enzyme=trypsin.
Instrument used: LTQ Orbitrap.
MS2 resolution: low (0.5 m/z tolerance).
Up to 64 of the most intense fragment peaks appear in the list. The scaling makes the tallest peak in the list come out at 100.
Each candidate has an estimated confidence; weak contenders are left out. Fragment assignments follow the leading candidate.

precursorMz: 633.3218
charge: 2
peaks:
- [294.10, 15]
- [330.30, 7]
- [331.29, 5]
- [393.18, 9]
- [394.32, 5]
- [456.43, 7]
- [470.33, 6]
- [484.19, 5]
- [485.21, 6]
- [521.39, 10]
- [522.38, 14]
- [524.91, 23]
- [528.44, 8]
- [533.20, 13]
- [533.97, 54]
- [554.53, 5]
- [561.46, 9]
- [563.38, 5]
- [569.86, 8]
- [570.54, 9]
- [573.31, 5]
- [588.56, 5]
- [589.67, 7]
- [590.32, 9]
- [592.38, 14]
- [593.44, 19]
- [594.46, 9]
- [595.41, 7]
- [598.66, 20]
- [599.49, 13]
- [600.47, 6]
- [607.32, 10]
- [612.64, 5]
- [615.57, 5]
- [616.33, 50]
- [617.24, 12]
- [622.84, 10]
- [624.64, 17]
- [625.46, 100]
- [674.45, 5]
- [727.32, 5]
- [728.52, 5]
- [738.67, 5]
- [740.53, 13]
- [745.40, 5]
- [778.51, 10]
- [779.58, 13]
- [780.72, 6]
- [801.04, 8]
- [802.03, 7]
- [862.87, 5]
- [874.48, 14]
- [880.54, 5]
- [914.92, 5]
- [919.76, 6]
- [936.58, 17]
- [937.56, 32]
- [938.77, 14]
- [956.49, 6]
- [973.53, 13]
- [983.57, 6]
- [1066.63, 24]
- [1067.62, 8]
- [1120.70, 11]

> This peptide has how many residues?
Its length is 11 residues.

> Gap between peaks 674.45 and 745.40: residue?
They sit 70.95 apart, and that matches alanine (A) (residue mass 71.04).

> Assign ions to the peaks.
| m/z | ion |
|---|---|
| 294.10 | y2 |
| 393.18 | y3 |
| 521.39 | y4 |
| 592.38 | y5 |
| 778.51 | y6 |
| 936.58 | y8 |
| 330.30 | b3 |
| 674.45 | b6 |
| 745.40 | b7 |
| 470.33 | b5-H2O |
| 727.32 | b7-H2O |
| 624.64 | precursor-H2O++ |

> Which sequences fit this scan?
1. SLEGTE(+57.02)AQVFK (90%)

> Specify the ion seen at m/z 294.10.
The ion y2 accounts for m/z 294.10: the last 2 residues (FK), charge 1+.

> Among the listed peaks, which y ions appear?
y2, y3, y4, y5, y6 and y8.